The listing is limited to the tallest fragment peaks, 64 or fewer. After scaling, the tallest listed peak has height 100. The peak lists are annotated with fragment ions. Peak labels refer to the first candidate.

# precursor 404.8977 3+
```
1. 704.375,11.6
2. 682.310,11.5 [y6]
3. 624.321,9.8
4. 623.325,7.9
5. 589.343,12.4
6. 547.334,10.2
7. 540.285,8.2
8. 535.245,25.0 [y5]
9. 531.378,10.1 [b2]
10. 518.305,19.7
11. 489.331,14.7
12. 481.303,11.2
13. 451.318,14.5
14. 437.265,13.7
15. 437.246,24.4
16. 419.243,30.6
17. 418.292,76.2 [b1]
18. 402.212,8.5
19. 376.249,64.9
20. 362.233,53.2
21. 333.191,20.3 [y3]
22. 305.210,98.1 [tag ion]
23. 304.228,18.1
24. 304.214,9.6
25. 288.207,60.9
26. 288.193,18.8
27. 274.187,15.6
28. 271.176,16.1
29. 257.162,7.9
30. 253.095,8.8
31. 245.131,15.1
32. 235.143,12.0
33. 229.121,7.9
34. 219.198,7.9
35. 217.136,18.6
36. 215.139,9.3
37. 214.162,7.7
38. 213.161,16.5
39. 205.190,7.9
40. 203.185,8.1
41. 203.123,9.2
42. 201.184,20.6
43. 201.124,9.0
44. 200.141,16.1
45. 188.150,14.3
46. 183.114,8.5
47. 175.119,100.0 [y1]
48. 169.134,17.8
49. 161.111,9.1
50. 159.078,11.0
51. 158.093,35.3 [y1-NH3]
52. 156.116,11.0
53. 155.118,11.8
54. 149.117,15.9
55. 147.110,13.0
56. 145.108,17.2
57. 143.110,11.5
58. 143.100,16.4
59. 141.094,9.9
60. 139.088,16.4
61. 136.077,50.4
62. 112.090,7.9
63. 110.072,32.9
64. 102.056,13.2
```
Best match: [iTRAQ8plex]-IIFSDASR - 98%
Modified residues: an iTRAQ 8-plex tag on the N-terminus
Chemical formula: C47[13C]7H89N14[15N]O16
Precursor mass error: -8.6 ppm
Matched intensity: 29%
Cleavages seen: 5 of 7
Protein: Phosphoglucomutase 5 (PGM5, A0ABI7ZEQ0)
Taxon: Felis catus
Order not shown by the fragments: S4-D5, A6-S7

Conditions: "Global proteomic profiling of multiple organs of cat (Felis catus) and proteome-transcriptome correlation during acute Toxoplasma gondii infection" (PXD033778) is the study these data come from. The sample is from Felis catus. Experimental condition: time: 7 days post-infection. Proteins were cut into peptides with trypsin. MS used: TripleTOF 5600.